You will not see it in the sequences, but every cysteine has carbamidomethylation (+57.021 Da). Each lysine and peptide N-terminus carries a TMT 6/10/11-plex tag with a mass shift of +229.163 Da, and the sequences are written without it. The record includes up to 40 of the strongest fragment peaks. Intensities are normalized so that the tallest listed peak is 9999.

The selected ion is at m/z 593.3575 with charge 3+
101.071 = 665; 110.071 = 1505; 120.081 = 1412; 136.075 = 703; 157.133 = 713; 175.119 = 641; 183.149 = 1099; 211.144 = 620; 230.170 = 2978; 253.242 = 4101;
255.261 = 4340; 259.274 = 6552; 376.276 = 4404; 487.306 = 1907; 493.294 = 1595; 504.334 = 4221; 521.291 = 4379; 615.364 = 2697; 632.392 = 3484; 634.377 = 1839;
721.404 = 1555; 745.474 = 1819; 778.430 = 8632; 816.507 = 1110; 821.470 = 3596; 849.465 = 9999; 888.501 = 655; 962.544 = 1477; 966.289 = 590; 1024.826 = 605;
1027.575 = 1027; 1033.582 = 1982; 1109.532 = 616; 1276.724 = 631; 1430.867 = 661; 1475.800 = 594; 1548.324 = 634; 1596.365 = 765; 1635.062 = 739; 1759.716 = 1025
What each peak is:
y1 +K: 376.276
y2 +Q: 504.334
y3 +Q: 632.392
y4 +L: 745.474
y5 +A: 816.507
b3 +AGY: 521.291
b4 +L: 634.377
b5 +S: 721.404
b6 +G: 778.430
b7 +A: 849.465
b8 +L: 962.544
b9 +A: 1033.582
y2-NH3: 487.306
y3-NH3: 615.364
a3: 493.294
a7: 821.470
imm(Q): 101.071
imm(Y): 136.075
tag ion: 230.170
Interpretation: AGYLSGALALQQK, probability 99%
PTMs: only the fixed ones | Calculated monoisotopic mass: 1777.0504 Da | Bond coverage: 10 of 12 | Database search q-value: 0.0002 | Organism: Mytilus galloprovincialis | Order not shown by the fragments: A1-Y3

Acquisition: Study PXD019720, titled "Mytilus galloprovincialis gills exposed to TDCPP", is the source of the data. The sample was sourced from Mytilus galloprovincialis. The sample: run type: fraction series; material: gills; mixed conditions: control, solvent control (acetone) and TDCPP 10 µg/L at 7 and 28 days; extract: high pH reversed-phase peptide fraction; fraction: fraction 7. Enzyme used for proteolysis: trypsin. The experiment used LTQ Orbitrap Elite as its mass spectrometer.